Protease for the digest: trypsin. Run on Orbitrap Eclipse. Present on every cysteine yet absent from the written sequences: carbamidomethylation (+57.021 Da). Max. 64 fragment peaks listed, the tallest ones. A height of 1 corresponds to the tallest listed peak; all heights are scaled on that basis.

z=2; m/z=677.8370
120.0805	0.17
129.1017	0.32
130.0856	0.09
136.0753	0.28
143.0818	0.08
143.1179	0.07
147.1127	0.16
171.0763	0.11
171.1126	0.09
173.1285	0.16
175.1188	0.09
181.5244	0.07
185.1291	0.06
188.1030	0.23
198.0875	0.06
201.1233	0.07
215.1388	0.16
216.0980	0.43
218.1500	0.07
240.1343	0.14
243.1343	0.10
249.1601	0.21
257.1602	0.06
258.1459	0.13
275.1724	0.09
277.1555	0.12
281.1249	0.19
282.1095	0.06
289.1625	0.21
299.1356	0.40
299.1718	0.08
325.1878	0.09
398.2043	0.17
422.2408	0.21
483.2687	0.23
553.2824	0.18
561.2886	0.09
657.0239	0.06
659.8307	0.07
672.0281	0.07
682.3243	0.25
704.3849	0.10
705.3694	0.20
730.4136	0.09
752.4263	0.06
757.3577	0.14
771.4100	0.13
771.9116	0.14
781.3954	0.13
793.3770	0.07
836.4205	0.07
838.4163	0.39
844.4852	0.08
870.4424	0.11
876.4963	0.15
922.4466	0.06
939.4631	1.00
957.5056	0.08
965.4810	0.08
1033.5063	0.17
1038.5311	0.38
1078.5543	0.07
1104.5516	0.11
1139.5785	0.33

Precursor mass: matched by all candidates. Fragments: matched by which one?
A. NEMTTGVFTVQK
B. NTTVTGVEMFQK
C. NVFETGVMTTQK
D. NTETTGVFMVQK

Answer: B

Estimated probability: 99%
Identified fragments: 120.0805 imm. F, 129.1017 y(1)-H2O, 130.0856 y(1)-NH3, 147.1127 y(1), 173.1285 int(TV-CO), 188.1030 a(2), 198.0875 b(2)-H2O, 201.1233 int(TV), 216.0980 b(2), 257.1602 y(2)-H2O, 258.1459 y(2)-NH3, 275.1724 y(2), 299.1356 b(3)-H2O, 398.2043 b(4)-H2O, 422.2408 y(3), 553.2824 y(4), 561.2886 y(10)-H2O(2+), 682.3243 y(5), 781.3954 y(6), 838.4163 y(7), 939.4631 y(8), 1038.5311 y(9), 1139.5785 y(10)